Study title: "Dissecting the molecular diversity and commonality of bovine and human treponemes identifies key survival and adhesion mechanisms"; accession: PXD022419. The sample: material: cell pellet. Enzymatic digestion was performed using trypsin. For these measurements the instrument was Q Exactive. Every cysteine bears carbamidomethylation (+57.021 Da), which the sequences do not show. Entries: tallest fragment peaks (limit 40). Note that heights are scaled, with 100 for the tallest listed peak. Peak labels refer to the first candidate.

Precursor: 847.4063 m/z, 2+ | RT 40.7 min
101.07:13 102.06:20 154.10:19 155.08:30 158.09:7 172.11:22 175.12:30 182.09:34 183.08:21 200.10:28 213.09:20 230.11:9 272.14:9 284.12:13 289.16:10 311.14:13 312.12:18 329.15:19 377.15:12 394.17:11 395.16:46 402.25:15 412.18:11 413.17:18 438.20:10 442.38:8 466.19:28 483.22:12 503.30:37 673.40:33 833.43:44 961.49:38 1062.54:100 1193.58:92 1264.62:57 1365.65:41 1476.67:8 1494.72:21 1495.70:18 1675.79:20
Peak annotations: 101.07 is a_1; 102.06 is imm(E); 158.09 is y_1-17; 172.11 is a_2; 175.12 is y_1; 182.09 is b_2-18; 183.08 is b_2-17; 200.10 is b_2; 230.11 is int TQ; 272.14 is y_2-17; 289.16 is y_2; 311.14 is b_3-18; 312.12 is b_3-17; 329.15 is b_3; 402.25 is y_3; 412.18 is b_4-18; 413.17 is b_4-17; 483.22 is b_5-18; 503.30 is y_4; 673.40 is y_6; 833.43 is y_7; 961.49 is y_8; 1062.54 is y_9; 1193.58 is y_10; 1264.62 is y_11; 1365.65 is y_12; 1494.72 is y_13
Shortlist: {"QAETAMTQCGITLNR": "99%"}
Formula: C67H116N22O25S2 | Precursor error: +3.4 ppm | Neutral mass: 1692.798 Da | Order taken from the database: Q1-A2, G10-I11